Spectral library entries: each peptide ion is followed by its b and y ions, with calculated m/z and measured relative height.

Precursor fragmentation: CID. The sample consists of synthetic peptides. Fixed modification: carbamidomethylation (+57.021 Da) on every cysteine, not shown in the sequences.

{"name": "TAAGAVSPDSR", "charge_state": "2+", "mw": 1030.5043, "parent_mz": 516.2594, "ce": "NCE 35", "mz": [173.092, 244.129, 262.151, 301.151, 366.188, 372.188, 430.217, 465.736, 471.256, 474.231, 558.288, 561.263, 660.331, 731.368, 770.368, 788.390, 857.400, 859.427], "I": [700, 600, 300, 400, 200, 2500, 3101, 100, 4500, 2500, 800, 10000, 6401, 1000, 200, 2200, 100, 1899], "ion": ["b2", "b3", "y2", "b4", "y7^2", "b5", "y9^2", "y10^2", "b6", "y4", "b7", "y5", "y6", "y7", "b9", "y8", "b10", "y9"]}

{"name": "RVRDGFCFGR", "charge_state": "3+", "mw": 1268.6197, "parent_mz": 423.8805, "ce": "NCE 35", "mz": [175.119, 190.108, 206.643, 232.140, 256.177, 264.156, 270.123, 292.667, 343.658, 366.201, 372.168, 379.209, 412.278, 429.682, 446.216, 507.732, 519.751, 527.305, 539.240, 548.261, 557.267, 584.326, 686.308, 743.329, 858.356], "I": [3201, 200, 1400, 1300, 900, 10000, 800, 3201, 1200, 800, 500, 4399, 5000, 300, 1700, 1000, 1300, 600, 4399, 4600, 7402, 400, 700, 3999, 300], "ion": ["y1", "y3^2", "b3^2", "y2", "b2", "b4^2", "y4^2", "b5^2", "y5^2", "b6^2", "y6^2", "y3", "b3", "y7^2", "b7^2", "y8^2", "b8^2", "b4", "y4", "b9^2", "y9^2", "b5", "y5", "y6", "y7"]}

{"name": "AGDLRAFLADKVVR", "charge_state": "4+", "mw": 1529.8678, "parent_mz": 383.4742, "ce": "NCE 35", "mz": [129.066, 244.093, 251.179, 344.211, 373.256, 400.753, 429.935, 468.277, 487.284], "I": [200, 400, 200, 100, 200, 100, 5200, 4700, 10000], "ion": ["b2", "b3", "y4^2", "y6^2", "y3", "y7^2", "y11^3", "y12^3", "y13^3"]}

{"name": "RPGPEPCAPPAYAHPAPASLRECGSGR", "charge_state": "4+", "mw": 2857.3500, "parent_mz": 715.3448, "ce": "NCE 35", "mz": [254.161, 397.684, 433.203, 481.729, 498.913, 522.592, 530.256, 536.225, 537.278, 565.774, 576.946, 595.291, 613.298, 630.809, 632.976, 634.331, 642.309, 647.306, 665.267, 679.336, 680.004, 682.824, 689.006, 742.349, 747.865, 751.354, 774.700, 775.052, 783.384, 794.361, 799.880, 817.715, 821.368, 835.399, 847.402, 850.065, 865.398, 869.073, 876.413, 900.434, 901.424, 919.444, 948.960, 962.451, 997.487, 1130.541, 1293.604, 1364.642], "I": [200, 100, 200, 400, 500, 100, 100, 200, 400, 700, 300, 700, 100, 500, 400, 300, 200, 900, 3899, 10000, 2300, 1300, 400, 200, 1600, 1600, 400, 800, 1100, 200, 200, 100, 200, 300, 300, 300, 2400, 300, 200, 500, 600, 200, 1500, 100, 1100, 200, 100, 600], "ion": ["b2", "b7^2", "b8^2", "b9^2", "y14^3", "y15^3", "b10^2", "y5", "b5", "b11^2", "y16^3", "y11^2", "b18^3", "y12^2", "y18^3", "b6", "b19^3", "b12^2", "y6", "y13^2", "b20^3", "b13^2", "y20^3", "y21^3", "y14^2", "b14^2", "y22^3", "b22^3", "y15^2", "b7", "b15^2", "y23^3", "y7", "b16^2", "b24^3", "y24^3", "b8", "y25^3", "b25^3", "y17^2", "y26^3", "b18^2", "y18^2", "b9", "y19^2", "b11", "b12", "b13"]}

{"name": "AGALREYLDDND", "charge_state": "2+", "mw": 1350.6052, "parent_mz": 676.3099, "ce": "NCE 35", "mz": [248.088, 313.187, 363.115, 469.288, 478.142, 495.256, 552.770, 576.762, 591.226, 598.331, 609.791, 612.281, 640.791, 754.289, 761.394, 874.478, 883.332, 989.505, 1039.433, 1104.532, 1152.517], "I": [800, 200, 1000, 1300, 2500, 900, 2300, 300, 2700, 1700, 6899, 700, 500, 800, 5098, 10000, 700, 4399, 600, 2400, 200], "ion": ["y2", "b4", "y3", "b5", "y4", "b9^2", "b10^2", "y9^2", "y5", "b6", "b11^2", "y10^2", "y11^2", "y6", "b7", "b8", "y7", "b9", "y8", "b10", "y9"]}

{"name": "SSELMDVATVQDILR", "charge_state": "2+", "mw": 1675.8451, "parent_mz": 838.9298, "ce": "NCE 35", "mz": [288.203, 304.114, 401.287, 417.198, 516.314, 548.238, 630.834, 644.373, 663.265, 687.376, 743.441, 762.334, 844.489, 915.526, 934.419, 1014.594, 1033.487, 1129.621, 1161.546, 1260.662, 1276.573, 1373.746, 1389.657, 1502.741], "I": [700, 200, 1000, 700, 3301, 800, 500, 9502, 900, 100, 3799, 4500, 2100, 10000, 1801, 1899, 2400, 3501, 800, 1500, 500, 400, 700, 700], "ion": ["y2", "b3", "y3", "b4", "y4", "b5", "y11^2", "y5", "b6", "y12^2", "y6", "b7", "y7", "y8", "b9", "y9", "b10", "y10", "b11", "y11", "b12", "y12", "b13", "b14"]}

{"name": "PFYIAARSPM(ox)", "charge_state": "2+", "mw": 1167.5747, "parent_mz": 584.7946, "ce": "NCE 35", "mz": [245.128, 263.106, 350.138, 381.202, 408.192, 410.229, 453.745, 462.734, 502.272, 506.239, 521.276, 536.268, 577.276, 592.313, 648.313, 663.350, 761.397, 819.451, 906.483, 924.461, 1071.529], "I": [2800, 1300, 1500, 300, 5601, 400, 400, 400, 800, 2900, 3501, 2100, 4700, 1200, 10000, 1700, 4900, 2100, 2500, 6699, 400], "ion": ["b2", "y2", "y3", "y7^2", "b3", "b7^2", "b8^2", "y8^2", "b9^2", "y4", "b4", "y9^2", "y5", "b5", "y6", "b6", "y7", "b7", "b8", "y8", "y9"]}